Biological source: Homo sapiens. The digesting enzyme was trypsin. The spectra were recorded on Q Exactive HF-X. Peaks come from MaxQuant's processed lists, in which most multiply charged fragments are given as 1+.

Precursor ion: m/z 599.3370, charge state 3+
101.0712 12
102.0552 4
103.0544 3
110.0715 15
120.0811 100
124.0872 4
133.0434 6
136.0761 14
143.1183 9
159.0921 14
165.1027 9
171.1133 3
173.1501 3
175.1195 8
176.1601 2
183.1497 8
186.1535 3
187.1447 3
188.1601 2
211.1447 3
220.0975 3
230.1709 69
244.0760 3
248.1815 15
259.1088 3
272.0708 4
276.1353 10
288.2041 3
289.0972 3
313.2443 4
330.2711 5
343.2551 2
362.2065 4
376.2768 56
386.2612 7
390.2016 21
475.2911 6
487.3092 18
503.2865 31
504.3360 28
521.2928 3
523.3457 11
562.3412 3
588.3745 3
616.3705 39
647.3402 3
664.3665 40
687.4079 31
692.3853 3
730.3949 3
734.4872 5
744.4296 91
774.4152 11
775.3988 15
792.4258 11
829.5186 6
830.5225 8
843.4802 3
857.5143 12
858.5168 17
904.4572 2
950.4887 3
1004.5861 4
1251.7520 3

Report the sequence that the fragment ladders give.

The precursor ion (m/z 599.3370, charge 3+) has a neutral mass of 1794.989 Da.

y series | from C-terminus | start H2O + H+ (19.018):
y1 376.2768: +357.2590 = K(+229.16)
y2 504.3360: +128.0592 = Q
y3 664.3665: +160.0305 = C(+57.02)
y4 792.4258: +128.0593 = Q
Remainder from the last y ion to MH+: 1003.57 = a stretch that the mass alone does not identify

We read the b series from the N-terminus, starting from a proton (1.007):
b1 390.2016: +389.1943 = C(+57.02) with the terminal +229.16
b2 503.2865: +113.0849 = L/I
b3 616.3705: +113.0840 = L/I
b4 687.4079: +71.0374 = A
b5 744.4296: +57.0217 = G
b6 857.5143: +113.0847 = L/I
b7 1004.5861: +147.0718 = F

Matched peptide: [TMT6plex]-C[Carbamidomethyl]LLAGLFQC[Carbamidomethyl]QK[TMT6plex]. Calculated mass: 1794.989 Da. The steps do not tell L from I, so the letters chosen there are not shown by the ladders.

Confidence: very high, 99%
Peak labels: 101.0712 -> immonium Q, 120.0811 -> immonium F, 133.0434 -> immonium C(cam), 143.1183 -> int. GL-CO, 171.1133 -> int. GL, 230.1709 -> tag ion, 276.1353 -> int. FQ, 289.0972 -> int. QC[Carbamidomethyl], 362.2065 -> a1, 376.2768 -> y1, 390.2016 -> b1, 475.2911 -> a2, 487.3092 -> y2-NH3, 503.2865 -> b2, 504.3360 -> y2, 588.3745 -> a3, 616.3705 -> b3, 647.3402 -> y3-NH3, 664.3665 -> y3, 687.4079 -> b4, 744.4296 -> b5, 774.4152 -> y4-H2O, 775.3988 -> y4-NH3, 792.4258 -> y4, 829.5186 -> a6, 857.5143 -> b6, 1004.5861 -> b7